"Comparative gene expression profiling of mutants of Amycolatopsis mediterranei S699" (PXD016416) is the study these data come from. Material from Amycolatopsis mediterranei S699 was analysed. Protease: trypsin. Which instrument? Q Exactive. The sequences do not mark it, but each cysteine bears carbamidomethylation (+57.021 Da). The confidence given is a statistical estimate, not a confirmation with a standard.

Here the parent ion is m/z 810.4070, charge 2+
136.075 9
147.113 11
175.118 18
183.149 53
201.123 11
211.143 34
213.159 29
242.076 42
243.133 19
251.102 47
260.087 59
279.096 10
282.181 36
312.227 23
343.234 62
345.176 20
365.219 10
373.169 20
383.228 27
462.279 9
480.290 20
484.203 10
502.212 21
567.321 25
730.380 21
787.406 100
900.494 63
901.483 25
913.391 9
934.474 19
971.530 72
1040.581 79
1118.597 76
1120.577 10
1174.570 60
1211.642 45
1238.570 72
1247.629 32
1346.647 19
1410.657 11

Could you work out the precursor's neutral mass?
Mass (neutral) 1618.799 Da, computed as (m/z − 1.00728) × 2.

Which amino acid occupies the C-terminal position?
The residue is lysine (K).

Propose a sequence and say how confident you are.
GSDLEFALGYSHPVK
Conf.: high

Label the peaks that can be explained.
787.406 y(7), 1118.597 y(10), 971.530 y(9), 900.494 y(8), 343.234 y(3), 260.087 b(3), 251.102 int(YS), 242.076 b(3)-H2O, 1247.629 y(11), 567.321 y(5), 502.212 b(5), 730.380 y(6), 480.290 y(4), 345.176 a(4), 373.169 b(4), 243.133 int(LE), 147.113 y(1), 484.203 b(5)-H2O, 462.279 y(4)-H2O, 136.075 imm Y
Apparently also in the isolation window: PIATPEVYAEM(ox)LDR, charge 2, m/z 810.90; its peaks: 175.118 y(1), 211.143 b(2), 282.181 b(3), 383.228 b(4), 1238.570 y(10), 1410.657 y(12)